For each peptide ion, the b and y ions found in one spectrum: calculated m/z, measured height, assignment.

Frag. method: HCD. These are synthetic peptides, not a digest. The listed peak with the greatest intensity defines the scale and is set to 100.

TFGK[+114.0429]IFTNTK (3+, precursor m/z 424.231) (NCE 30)
- 147.113 (38) y1
- 248.160 (26) y2
- 249.123 (36) b2
- 362.203 (29) y3
- 463.251 (74) y4
- 483.274 (16) y7²⁺
- 511.785 (7) y8²⁺
- 548.283 (16) b4
- 610.320 (100) y5
- 661.367 (45) b5
- 723.404 (60) y6

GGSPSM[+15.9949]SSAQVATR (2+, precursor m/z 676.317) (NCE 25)
- 175.119 (2) y1
- 202.082 (1) b3
- 276.167 (3) y2
- 347.204 (9) y3
- 386.167 (1) b5
- 446.272 (4) y4
- 533.202 (3) b6
- 574.331 (3) y5
- 575.780 (100) y11²⁺
- 619.296 (16) y12²⁺
- 620.234 (1) b7
- 645.368 (4) y6
- 732.400 (6) y7
- 819.432 (11) y8
- 906.362 (1) b10
- 966.467 (4) y9
- 1005.431 (3) b11
- 1053.499 (4) y10
- 1150.552 (3) y11

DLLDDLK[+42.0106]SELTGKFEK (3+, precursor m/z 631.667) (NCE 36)
- 147.113 (16) y1
- 229.118 (64) b2
- 276.155 (13) y2
- 342.202 (3) b3
- 355.198 (3) y6²⁺
- 423.224 (20) y3
- 457.229 (8) b4
- 551.319 (5) y4
- 604.830 (17) y10²⁺
- 608.340 (28) y5
- 661.372 (11) y11²⁺
- 709.388 (37) y6
- 718.885 (7) y12²⁺
- 776.399 (15) y13²⁺
- 822.472 (29) y7
- 832.941 (13) y14²⁺
- 951.515 (23) y8
- 1038.547 (100) y9
- 1208.652 (31) y10

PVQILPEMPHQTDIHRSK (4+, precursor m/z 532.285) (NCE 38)
- 147.113 (15) y1
- 197.128 (50) b2
- 234.145 (5) y2
- 264.156 (11) y4²⁺
- 320.698 (15) y5²⁺
- 325.187 (100) b3
- 374.532 (2) y9³⁺
- 390.246 (15) y3
- 406.883 (3) y10³⁺
- 438.271 (43) b4
- 492.765 (7) y8²⁺
- 525.928 (7) y13³⁺
- 527.305 (28) y4
- 551.355 (17) b5
- 561.294 (42) y9²⁺
- 601.317 (11) y15³⁺
- 609.821 (48) y10²⁺
- 640.389 (32) y5
- 675.341 (16) y11²⁺
- 739.862 (6) y12²⁺
- 755.416 (13) y6
- 788.388 (34) y13²⁺
- 844.930 (4) y14²⁺
- 856.464 (41) y7
- 984.522 (41) y8
- 1121.581 (13) y9
- 1218.634 (27) y10
- 1349.674 (2) y11